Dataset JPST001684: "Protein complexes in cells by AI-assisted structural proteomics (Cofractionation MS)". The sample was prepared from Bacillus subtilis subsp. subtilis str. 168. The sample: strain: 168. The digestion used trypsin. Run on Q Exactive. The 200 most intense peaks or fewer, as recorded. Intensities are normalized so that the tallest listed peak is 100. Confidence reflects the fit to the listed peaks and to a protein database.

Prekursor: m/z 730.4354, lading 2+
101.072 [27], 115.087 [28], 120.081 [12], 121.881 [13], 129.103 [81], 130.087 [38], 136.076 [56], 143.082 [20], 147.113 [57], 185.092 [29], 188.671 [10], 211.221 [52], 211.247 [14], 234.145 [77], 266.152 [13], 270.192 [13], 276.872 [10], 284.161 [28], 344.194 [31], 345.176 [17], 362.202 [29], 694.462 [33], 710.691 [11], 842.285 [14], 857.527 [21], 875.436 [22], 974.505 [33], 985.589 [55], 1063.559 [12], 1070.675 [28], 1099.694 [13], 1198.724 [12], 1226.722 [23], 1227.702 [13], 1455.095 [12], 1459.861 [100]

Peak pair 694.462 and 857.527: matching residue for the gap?
Spacing 163.065 -> tyrosine (Y), residue mass 163.063.

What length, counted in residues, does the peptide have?
Number of residues: 12.

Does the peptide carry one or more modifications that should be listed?
Modifications to report: none.

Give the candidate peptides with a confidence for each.
RLPLTLYQIQSK
Conf.: very high

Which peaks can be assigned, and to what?
  101.072 Q immonium
  129.103 y1-H2O
  130.087 y1-NH3
  136.076 Y immonium
  147.113 y1
  234.145 y2
  270.192 b2
  344.194 y3-H2O
  345.176 y3-NH3
  362.202 y3
  694.462 b6
  857.527 b7
  985.589 b8
  1226.722 b10
  1459.861 precursor

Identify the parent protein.
Proline--tRNA ligase (proS, O31755), residues 127 to 138.

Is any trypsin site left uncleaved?
Uncut after R1; total 1.

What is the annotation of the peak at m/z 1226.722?
mz=1226.722; ion=b10; description=the first 10 residues (RLPLTLYQIQ), charge 1+